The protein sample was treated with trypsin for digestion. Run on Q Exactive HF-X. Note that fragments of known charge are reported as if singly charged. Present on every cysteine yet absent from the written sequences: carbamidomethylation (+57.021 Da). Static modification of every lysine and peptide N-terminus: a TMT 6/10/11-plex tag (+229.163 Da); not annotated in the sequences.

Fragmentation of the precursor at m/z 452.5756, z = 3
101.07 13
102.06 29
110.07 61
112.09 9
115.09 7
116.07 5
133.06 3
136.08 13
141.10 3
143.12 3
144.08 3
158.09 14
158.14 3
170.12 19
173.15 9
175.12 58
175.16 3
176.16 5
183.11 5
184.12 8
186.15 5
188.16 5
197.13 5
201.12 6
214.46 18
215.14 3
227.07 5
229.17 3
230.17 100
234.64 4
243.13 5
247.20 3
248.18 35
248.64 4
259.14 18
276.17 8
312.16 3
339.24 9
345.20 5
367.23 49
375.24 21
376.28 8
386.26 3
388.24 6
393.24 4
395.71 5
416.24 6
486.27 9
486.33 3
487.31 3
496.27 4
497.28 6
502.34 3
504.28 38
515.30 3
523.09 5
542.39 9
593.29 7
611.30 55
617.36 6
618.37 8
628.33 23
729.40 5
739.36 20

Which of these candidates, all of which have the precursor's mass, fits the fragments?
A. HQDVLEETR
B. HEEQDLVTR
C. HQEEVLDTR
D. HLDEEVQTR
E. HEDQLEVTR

Choice E (HEDQLEVTR). b and y ions matched to peaks: 4 for A, 7 for B, 5 for C, 4 for D and 11 for E.

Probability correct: 0.99
Annotated peaks: 230.17 = tag ion | 110.07 = immonium H | 175.12 = y1 | 611.30 = b3 | 367.23 = b1 | 504.28 = y4 | 102.06 = immonium E | 375.24 = y3 | 739.36 = b4 | 259.14 = y2-NH3 | 158.09 = y1-NH3 | 101.07 = immonium Q | 112.09 = immonium R-NH3 | 486.27 = y4-H2O | 339.24 = a1 | 276.17 = y2 | 184.12 = b1 2+ | 593.29 = b3-H2O | 201.12 = internal VT | 617.36 = y5 | 183.11 = internal VT-H2O | 243.13 = internal LE | 248.64 = b2 2+ | 496.27 = b2 | 215.14 = internal LE-CO